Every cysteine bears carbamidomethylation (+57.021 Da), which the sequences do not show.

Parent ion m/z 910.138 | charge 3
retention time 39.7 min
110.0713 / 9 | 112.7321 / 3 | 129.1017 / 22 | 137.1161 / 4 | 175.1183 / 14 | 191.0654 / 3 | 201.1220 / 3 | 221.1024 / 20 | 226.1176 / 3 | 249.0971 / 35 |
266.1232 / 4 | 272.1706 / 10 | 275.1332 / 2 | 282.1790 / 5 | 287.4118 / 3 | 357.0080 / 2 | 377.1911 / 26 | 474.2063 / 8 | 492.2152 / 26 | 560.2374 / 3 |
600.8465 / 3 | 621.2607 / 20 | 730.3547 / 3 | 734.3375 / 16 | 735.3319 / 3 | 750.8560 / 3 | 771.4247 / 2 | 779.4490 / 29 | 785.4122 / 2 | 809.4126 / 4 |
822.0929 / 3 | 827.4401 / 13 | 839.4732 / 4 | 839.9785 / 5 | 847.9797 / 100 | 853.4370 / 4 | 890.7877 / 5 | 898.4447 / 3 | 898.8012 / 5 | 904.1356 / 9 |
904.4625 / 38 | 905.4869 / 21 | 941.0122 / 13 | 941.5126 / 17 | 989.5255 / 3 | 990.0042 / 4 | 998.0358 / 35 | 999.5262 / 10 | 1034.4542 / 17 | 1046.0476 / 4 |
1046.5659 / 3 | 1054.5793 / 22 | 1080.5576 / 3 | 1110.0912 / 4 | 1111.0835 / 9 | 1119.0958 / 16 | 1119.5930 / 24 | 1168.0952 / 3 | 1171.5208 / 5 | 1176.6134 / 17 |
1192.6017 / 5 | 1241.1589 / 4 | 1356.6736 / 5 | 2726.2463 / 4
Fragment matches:
  847.98 y13^2
  904.46 precursor-17^3
  249.10 b2
  998.04 y16^2
  779.45 y12^2
  492.22 b4
  377.19 b3
  1119.59 y18^2 iso1
  1054.58 y17^2
  905.49 y14^2
  221.10 a2
  621.26 b5
  1034.45 b9
  1176.61 y19^2
  941.51 y15^2 iso1
  734.34 b6
  1119.10 y18^2
  175.12 y1
  827.44 y20^3
  941.01 y15^2
  904.14 precursor-18^3
  110.07 imm(H)
  474.21 b4-18
  1171.52 b10
  839.98 y13-17^2 iso1
  839.47 y13-17^2
  1046.05 y17-17^2
  1110.09 y18-18^2
  1168.10 y19-17^2
  989.53 y16-17^2
  600.85 y9^2
ID: [Gln->pyro-Glu]-QHKDELNADHPFIYIIRHNKTR, 99%
Monoisotopic mass: 2727.3994 Da; Backbone bonds with an ion: 11 of 21; Protein match: Serpin B5 (SERPINB5, P36952); Residues whose order the peaks leave open: Q1-H2, P11-I13, Y14-T21

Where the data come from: This one is from Homo sapiens. Sample details: material: cell lysate; method: SILAC, Q Exactive; silac pair: MCF-10A vs MCF-7. The method of fragmentation was HCD.